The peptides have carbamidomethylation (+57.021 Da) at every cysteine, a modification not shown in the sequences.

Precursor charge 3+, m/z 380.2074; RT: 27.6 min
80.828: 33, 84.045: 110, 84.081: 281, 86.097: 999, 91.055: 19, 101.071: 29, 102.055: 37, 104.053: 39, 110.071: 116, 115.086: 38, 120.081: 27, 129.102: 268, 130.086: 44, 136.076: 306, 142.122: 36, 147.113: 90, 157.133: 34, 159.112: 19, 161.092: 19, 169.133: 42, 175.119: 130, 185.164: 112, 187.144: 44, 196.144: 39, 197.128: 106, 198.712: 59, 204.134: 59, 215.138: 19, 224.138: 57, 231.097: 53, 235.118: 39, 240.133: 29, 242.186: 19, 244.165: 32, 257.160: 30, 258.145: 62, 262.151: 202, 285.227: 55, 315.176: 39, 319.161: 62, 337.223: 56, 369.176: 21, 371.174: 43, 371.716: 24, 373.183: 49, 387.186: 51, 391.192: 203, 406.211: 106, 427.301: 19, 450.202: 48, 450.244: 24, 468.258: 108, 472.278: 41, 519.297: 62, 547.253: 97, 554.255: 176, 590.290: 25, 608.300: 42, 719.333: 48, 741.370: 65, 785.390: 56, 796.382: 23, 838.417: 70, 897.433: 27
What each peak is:
m/z 175.119: y1 +R
m/z 262.151: y2 +S
m/z 391.192: y3 +E
m/z 554.255: y4 +Y
m/z 796.382: y6 +EI
m/z 897.433: y7 +T
m/z 242.186: b2 +LK
m/z 472.278: b4 +TE
m/z 373.183: y3-H2O
m/z 231.097: int(TE)
m/z 84.045: immonium E-H2O
m/z 84.081: immonium K-NH3
m/z 86.097: immonium L/I
m/z 102.055: immonium E
m/z 136.076: immonium Y
Proposed peptide: LKTEIYESR (0.99)
Modifications: none
Theoretical neutral mass: 1137.6030 Da
Bond coverage: 7 of 8
Taxon: Schistosoma mansoni

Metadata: The origin of the sample is Schistosoma mansoni. Peptides were produced with trypsin as the protease. Instrument for these spectra: Q Exactive HF.